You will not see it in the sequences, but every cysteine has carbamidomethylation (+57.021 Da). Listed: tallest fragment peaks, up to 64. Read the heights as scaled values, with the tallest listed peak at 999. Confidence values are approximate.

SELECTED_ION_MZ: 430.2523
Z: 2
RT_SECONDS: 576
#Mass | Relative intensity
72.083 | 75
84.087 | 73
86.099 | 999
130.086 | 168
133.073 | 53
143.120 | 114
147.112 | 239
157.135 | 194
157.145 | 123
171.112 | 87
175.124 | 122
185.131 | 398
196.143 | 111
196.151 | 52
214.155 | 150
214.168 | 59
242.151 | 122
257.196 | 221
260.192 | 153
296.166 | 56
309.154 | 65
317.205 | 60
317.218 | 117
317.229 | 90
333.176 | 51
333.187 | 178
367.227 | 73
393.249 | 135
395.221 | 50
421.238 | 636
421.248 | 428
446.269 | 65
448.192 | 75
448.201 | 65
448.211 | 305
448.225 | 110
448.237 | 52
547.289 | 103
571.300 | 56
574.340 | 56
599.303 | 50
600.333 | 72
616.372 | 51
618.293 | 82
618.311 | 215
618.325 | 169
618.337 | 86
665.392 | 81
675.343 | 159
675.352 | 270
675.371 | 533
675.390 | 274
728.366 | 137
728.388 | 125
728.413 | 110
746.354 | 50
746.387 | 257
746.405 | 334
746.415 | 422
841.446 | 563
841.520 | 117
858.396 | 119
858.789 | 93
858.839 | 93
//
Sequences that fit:
- IATQEGLK (probable)
Chemical formula: C37H66N10O13
Bond coverage: 6 of 7
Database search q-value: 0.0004
From protein: Glutamate synthase [NADPH] large chain (EC) (SGL43_01120, A0ABM9GRP8)
Organism: Streptomyces globisporus
Measured neutral mass: 858.490 Da
Order taken from the database: T3-Q4
Ions assigned: {"86.099": "immonium L/I", "421.238": "precursor-18^2", "675.371": "y6", "185.131": "b2", "746.405": "y7", "147.112": "y1", "157.135": "a2", "130.086": "y1-17", "260.192": "y2", "728.388": "y7-18", "317.218": "y3", "446.269": "y4"}

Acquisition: The sample comes from Streptomyces globisporus. Mycelium sonicated in ammonium bicarbonate, TCA/acetone precipitation, DTT reduction, iodoacetamide alkylation, trypsin/LysC digestion; microflow C18 LC (90 min gradient) on a TripleTOF 5600, positive ESI, data-dependent acquisition. Recorded for this sample: material: mycelium; setting: rhizosphere isolate of wild medicinal plants; medium: ISP-4 broth; time: 3 days growth; extract: intracellular proteins, tryptic digest. Protease: trypsin. Acquisition was done on TripleTOF 5600.